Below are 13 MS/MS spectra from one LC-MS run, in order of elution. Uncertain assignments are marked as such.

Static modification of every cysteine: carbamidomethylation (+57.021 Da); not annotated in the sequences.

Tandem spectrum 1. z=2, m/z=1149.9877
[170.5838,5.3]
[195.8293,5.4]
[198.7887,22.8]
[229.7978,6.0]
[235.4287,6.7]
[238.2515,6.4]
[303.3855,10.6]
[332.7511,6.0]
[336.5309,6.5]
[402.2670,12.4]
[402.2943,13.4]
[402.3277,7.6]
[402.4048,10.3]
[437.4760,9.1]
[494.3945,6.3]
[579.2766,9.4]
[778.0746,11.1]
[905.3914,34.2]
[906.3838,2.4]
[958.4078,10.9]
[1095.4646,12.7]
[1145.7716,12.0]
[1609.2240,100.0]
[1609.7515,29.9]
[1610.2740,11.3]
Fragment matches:
579.2766	y5
905.3914	y8 +PND
958.4078	b8
Putative peptide: VNQYDSHNNAHNPNDSETSR (confidence 60%)

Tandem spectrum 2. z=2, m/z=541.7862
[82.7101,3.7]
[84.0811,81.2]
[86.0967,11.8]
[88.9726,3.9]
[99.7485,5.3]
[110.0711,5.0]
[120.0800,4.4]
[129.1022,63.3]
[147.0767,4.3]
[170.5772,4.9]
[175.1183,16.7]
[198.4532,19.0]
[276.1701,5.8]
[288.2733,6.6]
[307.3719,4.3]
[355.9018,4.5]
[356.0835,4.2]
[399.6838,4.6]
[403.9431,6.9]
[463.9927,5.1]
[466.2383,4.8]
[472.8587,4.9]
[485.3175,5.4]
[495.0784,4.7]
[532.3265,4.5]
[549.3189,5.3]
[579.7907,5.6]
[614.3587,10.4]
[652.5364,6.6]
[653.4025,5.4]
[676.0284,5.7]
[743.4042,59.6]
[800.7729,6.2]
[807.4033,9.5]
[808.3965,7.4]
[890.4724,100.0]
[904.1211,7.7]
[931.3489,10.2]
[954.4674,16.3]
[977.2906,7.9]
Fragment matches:
175.1183	y1 +R
549.3189	y4 +M(+15.99)VK
807.4033	y6 +EE
954.4674	y7 +F
276.1701	b2 +KF
485.3175	y4-64
614.3587	y5-64
743.4042	y6-64
890.4724	y7-64
84.0811	immonium K-17
120.0800	immonium F
Putative peptide: KFEEM(+15.99)VKR (confidence 90%)
Source protein: T-complex protein 1 subunit epsilon (G4VF75); Position in protein: 289-296

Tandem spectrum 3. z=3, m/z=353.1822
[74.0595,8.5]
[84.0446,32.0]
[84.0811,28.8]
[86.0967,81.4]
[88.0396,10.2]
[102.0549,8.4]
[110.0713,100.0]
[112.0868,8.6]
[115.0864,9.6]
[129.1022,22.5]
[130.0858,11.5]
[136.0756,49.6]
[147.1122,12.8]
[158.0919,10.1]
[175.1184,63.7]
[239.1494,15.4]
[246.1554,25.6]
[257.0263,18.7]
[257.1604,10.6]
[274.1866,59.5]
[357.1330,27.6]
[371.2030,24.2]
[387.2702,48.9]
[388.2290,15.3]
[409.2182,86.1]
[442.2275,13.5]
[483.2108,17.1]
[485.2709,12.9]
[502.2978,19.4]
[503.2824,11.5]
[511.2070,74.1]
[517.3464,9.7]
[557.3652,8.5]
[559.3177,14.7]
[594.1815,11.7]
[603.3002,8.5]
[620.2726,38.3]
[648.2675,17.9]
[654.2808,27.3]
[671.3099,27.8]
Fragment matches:
147.1122	y1 +K
74.0595	y1^2
517.3464	y4 +TLR
129.1022	y1-18
130.0858	y1-17
84.0446	immonium E-18
84.0811	immonium K-17
86.0967	immonium L/I
102.0549	immonium E
112.0868	immonium R-17
136.0756	immonium Y
Putative peptide: TM(+15.99)YETLRK (confidence 80%)
Further peaks fit a co-eluting peptide: VRDQGDIVR [z=3] - y1 175.1184, y2 274.1866, b3 371.2030, y3 387.2702, y4 502.2978, y5 559.3177, b6 671.3099

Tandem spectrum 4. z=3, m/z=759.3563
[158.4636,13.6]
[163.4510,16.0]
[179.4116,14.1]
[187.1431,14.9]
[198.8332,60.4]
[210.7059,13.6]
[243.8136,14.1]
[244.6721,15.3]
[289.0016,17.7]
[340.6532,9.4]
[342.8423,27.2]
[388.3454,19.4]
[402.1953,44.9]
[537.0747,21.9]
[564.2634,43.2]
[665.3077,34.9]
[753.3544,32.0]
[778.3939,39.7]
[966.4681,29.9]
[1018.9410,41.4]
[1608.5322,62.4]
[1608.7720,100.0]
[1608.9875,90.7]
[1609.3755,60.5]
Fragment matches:
564.2634	y5
665.3077	y6 +T
778.3939	y7 +I
966.4681	y9 +ST
753.3544	b7
187.1431	a2
Putative peptide: ITESHGQVSENQSTITSSENK (confidence 90%)
Source protein: Putative beclin (A0A3Q0KFL0); Position in protein: 210-230

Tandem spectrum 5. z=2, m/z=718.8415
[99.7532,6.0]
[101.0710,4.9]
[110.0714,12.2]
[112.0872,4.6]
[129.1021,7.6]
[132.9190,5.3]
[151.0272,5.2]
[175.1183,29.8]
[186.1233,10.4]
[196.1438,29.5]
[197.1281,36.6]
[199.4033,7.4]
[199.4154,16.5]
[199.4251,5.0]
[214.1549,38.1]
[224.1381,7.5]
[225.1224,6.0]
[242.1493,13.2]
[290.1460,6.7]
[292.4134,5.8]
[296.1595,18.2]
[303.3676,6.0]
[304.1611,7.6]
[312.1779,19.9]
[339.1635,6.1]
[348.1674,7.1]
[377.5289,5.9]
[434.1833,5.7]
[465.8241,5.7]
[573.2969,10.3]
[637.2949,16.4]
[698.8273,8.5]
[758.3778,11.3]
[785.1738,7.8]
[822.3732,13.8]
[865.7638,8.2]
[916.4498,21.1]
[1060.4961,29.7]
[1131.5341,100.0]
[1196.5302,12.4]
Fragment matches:
175.1183	y1 +R
290.1460	y2 +D
637.2949	y5 +SLM(+15.99)
822.3732	y7 +GQ
242.1493	b2 +QL
573.2969	y5-64
758.3778	y7-64
916.4498	y9-64
1060.4961	y11-64
1131.5341	y12-64
224.1381	b2-18
225.1224	b2-17
296.1595	b3-17
101.0710	a1
214.1549	a2
112.0872	immonium R-17
Putative peptide: QLAGSGTGQSLM(+15.99)DR (confidence 90%)
Source protein: Putative phosphatidylinositol-binding clathrin assembly protein (A0A3Q0KRJ1); Position in protein: 12-25

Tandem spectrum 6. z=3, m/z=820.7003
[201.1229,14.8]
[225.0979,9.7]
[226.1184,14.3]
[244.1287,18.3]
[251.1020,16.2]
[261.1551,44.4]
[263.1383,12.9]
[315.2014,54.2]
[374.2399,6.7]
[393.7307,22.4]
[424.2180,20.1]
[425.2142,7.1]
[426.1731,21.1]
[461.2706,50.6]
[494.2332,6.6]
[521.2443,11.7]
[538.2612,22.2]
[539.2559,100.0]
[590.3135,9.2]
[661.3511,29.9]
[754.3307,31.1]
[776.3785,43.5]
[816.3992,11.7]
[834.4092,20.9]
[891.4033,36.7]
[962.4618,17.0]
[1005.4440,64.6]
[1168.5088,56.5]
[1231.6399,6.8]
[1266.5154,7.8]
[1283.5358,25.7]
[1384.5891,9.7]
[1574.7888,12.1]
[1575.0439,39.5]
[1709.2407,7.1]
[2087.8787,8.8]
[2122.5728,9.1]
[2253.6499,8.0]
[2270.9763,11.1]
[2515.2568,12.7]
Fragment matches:
261.1551	y2 +NK
374.2399	y3 +I
461.2706	y4 +S
590.3135	y5 +E
661.3511	y6 +A
776.3785	y7 +D
891.4033	y8 +D
1005.4440	y9 +N
1168.5088	y10 +Y
1283.5358	y11 +D
1384.5891	y12 +T
201.1229	b2 +IS
425.2142	b4 +SH
539.2559	b5 +N
834.4092	b8 +PPT
962.4618	b9 +Q
244.1287	y2-17
1266.5154	y11-17
521.2443	b5-18
816.3992	b8-18
225.0979	int. SH
424.2180	int. PPTQ
426.1731	int. SSHN
538.2612	int. PPTQN
Putative peptide: ISSHNPPTQNTDYNDDAESINK (confidence 99%)

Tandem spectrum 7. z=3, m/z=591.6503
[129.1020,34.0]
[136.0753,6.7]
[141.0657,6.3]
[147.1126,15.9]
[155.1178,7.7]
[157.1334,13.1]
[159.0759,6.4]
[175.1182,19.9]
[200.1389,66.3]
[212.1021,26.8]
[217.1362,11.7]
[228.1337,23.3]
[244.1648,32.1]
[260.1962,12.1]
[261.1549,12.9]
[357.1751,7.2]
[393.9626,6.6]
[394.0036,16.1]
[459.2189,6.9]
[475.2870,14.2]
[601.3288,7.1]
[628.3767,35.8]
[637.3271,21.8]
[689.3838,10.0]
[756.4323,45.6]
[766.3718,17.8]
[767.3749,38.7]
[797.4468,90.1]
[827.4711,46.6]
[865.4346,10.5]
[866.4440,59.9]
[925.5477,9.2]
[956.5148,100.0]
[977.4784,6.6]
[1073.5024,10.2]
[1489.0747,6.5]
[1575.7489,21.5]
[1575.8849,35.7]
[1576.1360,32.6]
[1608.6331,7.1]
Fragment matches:
147.1126	y1 +K
244.1648	y2 +P
601.3288	y6
797.4468	y8 +PV
925.5477	y9 +K
159.0759	b2 +AS
129.1020	y1-18
141.0657	b2-18
212.1021	b3-18
Putative peptide: ASALM(+15.99)LNMKPVAQSAPK (confidence 55%); alternatively ASALMLNM(+15.99)KPVAQSAPK (confidence 35%)
The fragments leave the site open.
Source protein: Large ribosomal subunit protein eL28 (G4VSC8); Position in protein: 114-130

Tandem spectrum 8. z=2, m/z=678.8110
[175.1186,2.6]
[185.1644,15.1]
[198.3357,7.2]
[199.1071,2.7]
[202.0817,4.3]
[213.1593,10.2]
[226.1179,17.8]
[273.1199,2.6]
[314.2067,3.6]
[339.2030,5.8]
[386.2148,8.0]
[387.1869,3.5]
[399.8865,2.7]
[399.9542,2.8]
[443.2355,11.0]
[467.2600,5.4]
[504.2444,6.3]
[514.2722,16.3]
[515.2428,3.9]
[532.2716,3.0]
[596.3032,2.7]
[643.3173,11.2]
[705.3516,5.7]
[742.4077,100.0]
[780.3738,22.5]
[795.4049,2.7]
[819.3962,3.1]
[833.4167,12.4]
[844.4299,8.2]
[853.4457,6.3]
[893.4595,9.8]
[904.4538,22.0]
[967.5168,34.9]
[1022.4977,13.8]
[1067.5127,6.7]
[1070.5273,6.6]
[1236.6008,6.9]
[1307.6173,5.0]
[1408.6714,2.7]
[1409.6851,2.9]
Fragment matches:
175.1186	y1 +R
386.2148	y3 +PN
844.4299	y7
1070.5273	y9 +PE
Putative peptide: NGDPEPFVDPNR (confidence 90%)
Source protein: GST N-terminal domain-containing protein (A0A5K4F3L7); Position in protein: 6-17
Further peaks fit a co-eluting peptide: IVTPSGATADVEIHEAPNGR [z=3] - b2 213.1593, b3 314.2067, y4 443.2355, y5 514.2722, y6 643.3173, y7 780.3738, y8 893.4595, y9 1022.4977, y11 1236.6008

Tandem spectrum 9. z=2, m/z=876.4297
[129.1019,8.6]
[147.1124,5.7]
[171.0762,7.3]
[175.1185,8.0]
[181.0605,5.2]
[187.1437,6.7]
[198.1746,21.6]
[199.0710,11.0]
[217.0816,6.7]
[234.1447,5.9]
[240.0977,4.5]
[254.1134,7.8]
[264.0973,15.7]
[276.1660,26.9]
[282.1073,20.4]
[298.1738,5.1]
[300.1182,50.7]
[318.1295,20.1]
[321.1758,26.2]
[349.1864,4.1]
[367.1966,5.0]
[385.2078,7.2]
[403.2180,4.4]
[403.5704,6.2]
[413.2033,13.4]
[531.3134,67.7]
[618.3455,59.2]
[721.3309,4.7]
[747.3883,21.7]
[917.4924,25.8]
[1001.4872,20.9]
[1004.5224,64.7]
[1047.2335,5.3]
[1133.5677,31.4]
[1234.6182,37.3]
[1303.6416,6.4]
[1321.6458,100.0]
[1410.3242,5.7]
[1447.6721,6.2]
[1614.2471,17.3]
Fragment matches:
147.1124	y1 +K
234.1447	y2 +S
321.1758	y3 +S
531.3134	y5 +PI
618.3455	y6 +S
747.3883	y7 +E
917.4924	y9 +GL
1004.5224	y10 +S
1133.5677	y11 +E
1234.6182	y12 +T
1321.6458	y13 +S
217.0816	b2 +ES
318.1295	b3 +T
129.1019	y1-18
1303.6416	y13-18
199.0710	b2-18
300.1182	b3-18
413.2033	b4-18
298.1738	int. SPI
385.2078	int. SPIS
403.2180	int. TIST
Putative peptide: ESTISTESGLESPISSK (confidence 99%)
Source protein: Laminin subunit alpha-1 (A0A5K4FDV5); Position in protein: 251-267

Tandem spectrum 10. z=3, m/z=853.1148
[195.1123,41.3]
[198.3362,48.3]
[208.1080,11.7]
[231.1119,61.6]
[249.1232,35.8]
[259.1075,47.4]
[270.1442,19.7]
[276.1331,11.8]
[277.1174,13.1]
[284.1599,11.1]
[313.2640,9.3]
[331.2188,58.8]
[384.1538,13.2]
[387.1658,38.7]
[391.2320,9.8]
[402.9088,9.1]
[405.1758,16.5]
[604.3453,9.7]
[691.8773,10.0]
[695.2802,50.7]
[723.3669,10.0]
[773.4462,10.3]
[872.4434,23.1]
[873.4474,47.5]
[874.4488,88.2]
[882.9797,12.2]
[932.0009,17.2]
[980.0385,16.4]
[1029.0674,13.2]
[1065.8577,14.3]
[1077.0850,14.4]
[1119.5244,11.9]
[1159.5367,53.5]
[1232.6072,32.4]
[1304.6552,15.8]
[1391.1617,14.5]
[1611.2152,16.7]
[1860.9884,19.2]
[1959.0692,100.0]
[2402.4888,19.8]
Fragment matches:
331.2188	y2 +RR
691.8773	y12^2
882.9797	y16^2
1959.0692	y18 +PP
980.0385	y18^2
1077.0850	y20^2 +PP
277.1174	b2 +EF
405.1758	b3 +Q
259.1075	b2-18
387.1658	b3-18
249.1232	a2
284.1599	int. PVS
391.2320	int. PPPV
Putative peptide: EFQPPPPPVSVPVQTPVSEVDRR (confidence 90%)
Source protein: Spectrin beta chain (A0A3Q0KNV9); Position in protein: 2121-2143

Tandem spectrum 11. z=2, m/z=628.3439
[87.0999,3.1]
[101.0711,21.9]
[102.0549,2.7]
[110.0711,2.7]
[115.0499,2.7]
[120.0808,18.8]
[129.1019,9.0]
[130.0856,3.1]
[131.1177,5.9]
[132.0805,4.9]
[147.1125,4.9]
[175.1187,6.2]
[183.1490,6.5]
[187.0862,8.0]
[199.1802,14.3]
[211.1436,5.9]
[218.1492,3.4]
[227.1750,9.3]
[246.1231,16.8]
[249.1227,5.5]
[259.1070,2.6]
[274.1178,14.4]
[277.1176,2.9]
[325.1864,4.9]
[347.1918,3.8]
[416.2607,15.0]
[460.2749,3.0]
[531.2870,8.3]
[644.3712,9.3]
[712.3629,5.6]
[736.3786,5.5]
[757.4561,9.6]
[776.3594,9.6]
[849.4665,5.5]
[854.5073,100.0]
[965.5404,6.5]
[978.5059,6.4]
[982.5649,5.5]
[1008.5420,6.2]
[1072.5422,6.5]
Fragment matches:
175.1187	y1 +R
416.2607	y3 +QL
531.2870	y4 +D
644.3712	y5 +I
757.4561	y6 +I
854.5073	y7 +P
982.5649	y8 +Q
274.1178	b2 +SW
965.5404	y8-17
246.1231	a2
183.1490	int. PI-28
199.1802	int. II-28
211.1436	int. PI
227.1750	int. II
101.0711	immonium Q
Putative peptide: SWQPIIDQLR (confidence 99%)
Source protein: Transforming growth factor-beta-induced protein ig-h3 (A0A3Q0KT37); Position in protein: 88-97

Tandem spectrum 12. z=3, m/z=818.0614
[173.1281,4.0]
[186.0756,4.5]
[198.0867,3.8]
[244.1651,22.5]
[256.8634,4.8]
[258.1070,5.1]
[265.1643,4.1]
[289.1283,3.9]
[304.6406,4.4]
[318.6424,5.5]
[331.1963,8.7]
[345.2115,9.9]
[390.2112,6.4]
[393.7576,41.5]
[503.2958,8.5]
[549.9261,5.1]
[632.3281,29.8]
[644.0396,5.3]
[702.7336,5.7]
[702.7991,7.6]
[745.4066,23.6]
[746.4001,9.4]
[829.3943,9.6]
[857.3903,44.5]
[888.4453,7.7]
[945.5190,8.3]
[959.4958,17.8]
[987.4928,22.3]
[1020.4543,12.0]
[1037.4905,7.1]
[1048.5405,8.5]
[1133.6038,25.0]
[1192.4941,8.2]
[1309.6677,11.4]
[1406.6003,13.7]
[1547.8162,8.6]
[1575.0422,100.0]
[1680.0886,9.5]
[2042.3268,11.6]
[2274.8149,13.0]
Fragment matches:
390.2112	y3 +GWK
503.2958	y4 +L
632.3281	y5 +E
888.4453	y7 +QQ
959.4958	y8 +A
857.3903	b8
1020.4543	b9 +Y
829.3943	a8
Putative peptide: RPGDCATVYSDASLAQQELGWK (confidence 90%)
Source protein: UDP-glucose 4-epimerase (G4VEM1); Position in protein: 298-319

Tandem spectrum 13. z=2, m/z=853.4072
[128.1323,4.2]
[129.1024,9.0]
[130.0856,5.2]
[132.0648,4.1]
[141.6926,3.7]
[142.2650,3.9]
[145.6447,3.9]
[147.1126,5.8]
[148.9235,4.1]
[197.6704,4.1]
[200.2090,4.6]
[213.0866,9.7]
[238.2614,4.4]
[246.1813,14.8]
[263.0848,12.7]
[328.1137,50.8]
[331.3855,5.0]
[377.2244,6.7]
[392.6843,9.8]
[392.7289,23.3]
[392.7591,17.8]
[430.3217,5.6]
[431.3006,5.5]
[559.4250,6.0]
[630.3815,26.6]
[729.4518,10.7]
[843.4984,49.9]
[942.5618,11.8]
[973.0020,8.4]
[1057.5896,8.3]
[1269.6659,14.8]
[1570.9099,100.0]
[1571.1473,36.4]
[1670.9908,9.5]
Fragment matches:
147.1126	y1 +K
246.1813	y2 +V
630.3815	y6
729.4518	y7 +V
843.4984	y8 +N
942.5618	y9 +V
1057.5896	y10 +D
1269.6659	y12 +PD
129.1024	y1-18
130.0856	y1-17
328.1137	int. PDD
Putative peptide: CFEPDDVNVGDLVVK (confidence 99%)

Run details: The origin of the sample is Schistosoma mansoni. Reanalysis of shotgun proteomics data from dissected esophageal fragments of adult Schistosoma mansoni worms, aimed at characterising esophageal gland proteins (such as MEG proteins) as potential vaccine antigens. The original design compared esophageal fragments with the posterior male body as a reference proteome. Recorded for this sample: material: esophageal fragment of adult worm; time: adult, 45 days after mouse infection. The proteins were cleaved with trypsin. MS used: Q Exactive HF.